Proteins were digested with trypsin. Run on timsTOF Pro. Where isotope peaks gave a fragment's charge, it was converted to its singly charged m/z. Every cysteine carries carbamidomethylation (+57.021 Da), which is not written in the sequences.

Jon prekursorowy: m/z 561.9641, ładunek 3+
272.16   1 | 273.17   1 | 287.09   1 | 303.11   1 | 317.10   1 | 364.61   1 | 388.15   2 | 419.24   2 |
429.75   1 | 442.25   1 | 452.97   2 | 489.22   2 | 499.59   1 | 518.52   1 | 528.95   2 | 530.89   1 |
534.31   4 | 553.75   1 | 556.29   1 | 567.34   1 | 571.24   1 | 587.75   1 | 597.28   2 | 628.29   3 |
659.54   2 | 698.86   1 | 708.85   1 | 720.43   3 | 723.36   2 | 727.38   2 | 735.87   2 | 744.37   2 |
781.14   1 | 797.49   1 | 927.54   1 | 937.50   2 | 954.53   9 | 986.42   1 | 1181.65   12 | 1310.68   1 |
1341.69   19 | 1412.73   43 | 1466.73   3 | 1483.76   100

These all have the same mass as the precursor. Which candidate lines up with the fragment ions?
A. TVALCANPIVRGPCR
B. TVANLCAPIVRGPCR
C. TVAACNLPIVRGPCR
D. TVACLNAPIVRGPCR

TVAACNLPIVRGPCR, candidate C. Matching b and y ions: 5 for A, 5 for B, 8 for C and 5 for D.

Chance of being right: 99%
Annotation:
b3 272.16
y4 489.22
y9^2 534.31
precursor-17^3 556.29
y5-17 628.29
y8-17 937.50
y8 954.53
y10 1181.65
y11 1341.69
y12 1412.73
y13-17 1466.73
y13 1483.76